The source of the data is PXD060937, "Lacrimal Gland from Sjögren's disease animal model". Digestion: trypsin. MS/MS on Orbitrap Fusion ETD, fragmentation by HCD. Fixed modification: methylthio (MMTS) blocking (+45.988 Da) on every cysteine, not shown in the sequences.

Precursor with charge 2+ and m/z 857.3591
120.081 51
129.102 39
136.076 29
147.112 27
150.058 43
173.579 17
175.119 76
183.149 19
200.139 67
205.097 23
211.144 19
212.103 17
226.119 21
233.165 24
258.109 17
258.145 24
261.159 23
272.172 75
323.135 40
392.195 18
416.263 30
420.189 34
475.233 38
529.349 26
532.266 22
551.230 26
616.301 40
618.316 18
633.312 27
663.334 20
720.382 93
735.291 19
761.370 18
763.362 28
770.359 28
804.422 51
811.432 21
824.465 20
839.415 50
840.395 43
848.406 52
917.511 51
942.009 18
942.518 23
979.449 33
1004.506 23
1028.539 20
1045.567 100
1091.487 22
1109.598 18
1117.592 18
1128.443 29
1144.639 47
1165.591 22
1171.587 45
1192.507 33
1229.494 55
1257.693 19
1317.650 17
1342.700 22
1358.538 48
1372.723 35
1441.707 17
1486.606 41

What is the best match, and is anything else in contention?
NIQETCMSQTGWNR, probability 99%

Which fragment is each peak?
* 175.12 = y1
* 200.14 = a2
* 532.27 = y4
* 633.31 = y5
* 735.29 = b6
* 761.37 = y6
* 848.41 = y7
* 979.45 = y8
* 1128.44 = y9
* 1229.49 = y10
* 1358.54 = y11
* 1486.61 = y12
Looks chimeric with: EPNPMVQLSVQDVTR (2+, m/z 856.93): y7 804.42, y8 917.51, y9 1045.57, y10 1144.64